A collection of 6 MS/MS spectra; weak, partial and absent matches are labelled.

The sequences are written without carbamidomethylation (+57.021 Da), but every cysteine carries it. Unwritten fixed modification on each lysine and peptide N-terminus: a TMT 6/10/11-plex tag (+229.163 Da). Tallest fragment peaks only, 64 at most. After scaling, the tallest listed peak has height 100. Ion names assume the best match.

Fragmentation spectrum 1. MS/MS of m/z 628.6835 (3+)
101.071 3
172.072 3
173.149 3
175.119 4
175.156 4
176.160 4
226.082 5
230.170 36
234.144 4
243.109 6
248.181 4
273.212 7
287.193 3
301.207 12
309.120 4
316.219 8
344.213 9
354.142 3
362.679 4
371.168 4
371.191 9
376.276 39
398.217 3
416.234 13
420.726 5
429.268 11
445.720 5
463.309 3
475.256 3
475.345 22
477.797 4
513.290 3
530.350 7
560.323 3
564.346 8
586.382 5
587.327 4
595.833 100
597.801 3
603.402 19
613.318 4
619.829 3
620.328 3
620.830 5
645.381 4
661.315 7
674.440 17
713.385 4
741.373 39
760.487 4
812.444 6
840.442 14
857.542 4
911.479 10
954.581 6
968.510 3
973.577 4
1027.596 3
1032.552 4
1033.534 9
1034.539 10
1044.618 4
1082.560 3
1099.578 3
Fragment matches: 376.276 (y1), 741.373 (b5), 230.170 (intact tag), 475.345 (y2), 603.402 (y3), 674.440 (y4), 840.442 (b6), 416.234 (b2), 911.479 (b7), 812.444 (a6), 243.109 (int(AGN)), 586.382 (y3-NH3), 371.168 (int(AGNQ)), 968.510 (b8), 101.071 (imm Q), 287.193 (b1), 513.290 (b3)
Top candidate: GEPNNVAGNQAQVK (confidence 99%)
Elemental formula: C74[13C]8H136N22[15N]2O26
Calculated mass: 1883.0267 Da
Bond coverage: 11 of 13
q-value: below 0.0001

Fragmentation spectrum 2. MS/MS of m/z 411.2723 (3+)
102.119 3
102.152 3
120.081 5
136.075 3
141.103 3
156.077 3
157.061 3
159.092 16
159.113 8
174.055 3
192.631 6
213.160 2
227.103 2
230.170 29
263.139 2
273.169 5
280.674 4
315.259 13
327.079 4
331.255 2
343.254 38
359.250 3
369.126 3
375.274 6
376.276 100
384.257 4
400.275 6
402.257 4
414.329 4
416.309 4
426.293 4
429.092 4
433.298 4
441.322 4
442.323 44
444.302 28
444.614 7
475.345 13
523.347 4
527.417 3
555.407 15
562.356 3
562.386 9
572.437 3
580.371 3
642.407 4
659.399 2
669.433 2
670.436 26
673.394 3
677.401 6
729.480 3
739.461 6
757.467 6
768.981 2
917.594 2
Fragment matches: 376.276 (y1), 442.323 (b2), 343.254 (b1), 230.170 (intact tag), 670.436 (b4), 555.407 (b3), 315.259 (a1), 475.345 (y2), 739.461 (b5-H2O), 677.401 (y4), 757.467 (b5), 414.329 (a2), 359.250 (y1-NH3), 527.417 (a3), 213.160 (int(VL)), 659.399 (y4-H2O)
Top candidate: IVLDSVK (confidence 99%)
Elemental formula: C51[13C]8H104N10[15N]2O15
Calculated mass: 1230.7953 Da
Bond coverage: 6 of 6
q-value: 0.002

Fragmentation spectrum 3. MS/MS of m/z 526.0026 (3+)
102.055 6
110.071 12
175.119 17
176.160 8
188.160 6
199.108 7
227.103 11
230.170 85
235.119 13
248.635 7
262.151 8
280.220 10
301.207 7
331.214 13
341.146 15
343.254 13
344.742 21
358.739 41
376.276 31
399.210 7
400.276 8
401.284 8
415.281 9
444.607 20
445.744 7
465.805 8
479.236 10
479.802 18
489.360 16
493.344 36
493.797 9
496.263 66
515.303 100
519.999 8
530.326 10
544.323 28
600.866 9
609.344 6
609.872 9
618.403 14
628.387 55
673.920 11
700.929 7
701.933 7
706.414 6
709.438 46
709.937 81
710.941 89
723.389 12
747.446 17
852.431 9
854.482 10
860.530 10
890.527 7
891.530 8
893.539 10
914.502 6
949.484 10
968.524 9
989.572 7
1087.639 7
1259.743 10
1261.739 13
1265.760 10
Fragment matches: 230.170 (intact tag), 358.739 (b2²⁺), 376.276 (y1), 544.323 (b5²⁺), 479.802 (b4²⁺), 747.446 (y4), 489.360 (y2), 618.403 (y3), 860.530 (y5), 600.866 (b6²⁺), 415.281 (b3²⁺), 519.999 (prec-H2O³⁺), 1087.639 (b5), 989.572 (y6), 102.055 (imm E)
Top candidate: KEIEELK (confidence 75%); or KELEELK (confidence 20%)
I/L variants: identical fragment masses.

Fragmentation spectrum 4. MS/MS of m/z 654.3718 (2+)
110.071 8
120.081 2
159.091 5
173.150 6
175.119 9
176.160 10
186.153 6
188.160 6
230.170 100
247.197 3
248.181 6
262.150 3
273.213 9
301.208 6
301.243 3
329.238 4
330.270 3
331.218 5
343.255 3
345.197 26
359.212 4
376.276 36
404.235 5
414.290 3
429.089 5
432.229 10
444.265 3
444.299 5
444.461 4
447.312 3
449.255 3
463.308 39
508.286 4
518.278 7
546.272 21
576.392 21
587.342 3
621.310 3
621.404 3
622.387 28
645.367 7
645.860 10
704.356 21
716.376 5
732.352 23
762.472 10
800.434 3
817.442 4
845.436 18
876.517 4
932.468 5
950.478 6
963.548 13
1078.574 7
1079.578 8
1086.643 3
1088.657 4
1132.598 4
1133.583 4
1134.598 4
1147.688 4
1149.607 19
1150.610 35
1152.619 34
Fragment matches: 230.170 (intact tag), 463.308 (y2), 376.276 (y1), 345.197 (b1), 732.352 (b4), 704.356 (a4), 546.272 (b3), 576.392 (y3), 845.436 (b5), 963.548 (y6), 432.229 (b2), 762.472 (y4), 645.860 (prec-NH3²⁺), 518.278 (a3), 645.367 (prec-H2O²⁺), 404.235 (a2), 932.468 (b6), 159.091 (imm W), 817.442 (a5), 876.517 (y5)
Top candidate: DSNWISK (confidence 99%)
Elemental formula: C53[13C]8H96N12[15N]2O17
Calculated mass: 1306.7287 Da
Bond coverage: 6 of 6
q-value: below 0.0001

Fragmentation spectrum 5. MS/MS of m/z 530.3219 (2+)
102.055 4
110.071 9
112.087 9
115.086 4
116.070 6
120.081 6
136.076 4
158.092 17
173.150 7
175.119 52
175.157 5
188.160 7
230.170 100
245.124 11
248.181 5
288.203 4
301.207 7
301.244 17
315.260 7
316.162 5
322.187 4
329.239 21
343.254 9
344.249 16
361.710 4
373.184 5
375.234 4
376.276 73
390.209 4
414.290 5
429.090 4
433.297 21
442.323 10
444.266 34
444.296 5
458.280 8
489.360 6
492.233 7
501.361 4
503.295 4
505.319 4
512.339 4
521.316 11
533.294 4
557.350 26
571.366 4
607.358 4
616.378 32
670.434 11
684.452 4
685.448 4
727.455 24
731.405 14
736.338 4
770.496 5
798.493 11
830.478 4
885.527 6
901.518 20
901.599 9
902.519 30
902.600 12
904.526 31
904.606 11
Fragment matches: 230.170 (intact tag), 175.119 (y1), 444.266 (b2), 616.378 (y6), 557.350 (b3), 727.455 (b5), 329.239 (b1), 301.244 (a1), 158.092 (y1-NH3), 731.405 (y7), 670.434 (b4), 245.124 (y2-NH3), 521.316 (prec-H2O²⁺), 798.493 (b6), 112.087 (imm R-NH3), 885.527 (b7), 373.184 (y4-NH3), 316.162 (y3-NH3), 770.496 (a6), 390.209 (y4), 503.295 (y5)
Top candidate: VDLLGASR (confidence 99%)
Elemental formula: C43[13C]4H83N12[15N]O14
Calculated mass: 1058.6287 Da
Bond coverage: 7 of 7
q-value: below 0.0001

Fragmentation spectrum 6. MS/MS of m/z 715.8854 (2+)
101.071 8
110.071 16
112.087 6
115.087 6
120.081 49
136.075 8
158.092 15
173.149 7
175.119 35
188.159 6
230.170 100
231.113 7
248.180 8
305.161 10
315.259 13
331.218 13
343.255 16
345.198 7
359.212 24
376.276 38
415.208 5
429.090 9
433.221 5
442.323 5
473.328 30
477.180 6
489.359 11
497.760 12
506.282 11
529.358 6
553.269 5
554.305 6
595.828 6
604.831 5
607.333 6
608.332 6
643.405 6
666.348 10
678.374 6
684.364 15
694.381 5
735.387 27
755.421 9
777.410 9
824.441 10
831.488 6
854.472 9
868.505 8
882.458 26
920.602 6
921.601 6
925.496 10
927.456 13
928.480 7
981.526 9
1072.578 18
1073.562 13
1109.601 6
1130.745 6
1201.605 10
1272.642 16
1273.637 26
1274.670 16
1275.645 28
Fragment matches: 230.170 (intact tag), 120.081 (imm F), 175.119 (y1), 735.387 (b5), 882.458 (b6), 359.212 (b1), 1072.578 (y9), 158.092 (y1-NH3), 331.218 (a1), 506.282 (b2), 925.496 (y8), 824.441 (y7), 305.161 (y2-NH3), 981.526 (b7), 101.071 (imm Q), 1109.601 (b8), 112.087 (imm R-NH3), 607.333 (b3), 678.374 (b4), 433.221 (y3-NH3)
Top candidate: EFTAGFVQFR (confidence 99%)
Elemental formula: C65[13C]4H100N15[15N]O17
Calculated mass: 1429.7557 Da
Bond coverage: 9 of 9
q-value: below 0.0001

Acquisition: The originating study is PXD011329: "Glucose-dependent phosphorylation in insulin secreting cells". Organism of origin: Rattus norvegicus. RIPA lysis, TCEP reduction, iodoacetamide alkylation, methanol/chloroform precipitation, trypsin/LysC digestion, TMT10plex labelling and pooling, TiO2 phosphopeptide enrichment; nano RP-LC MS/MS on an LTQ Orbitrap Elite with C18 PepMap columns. Protease used: trypsin. Tandem mass spectra were obtained on LTQ Orbitrap Elite.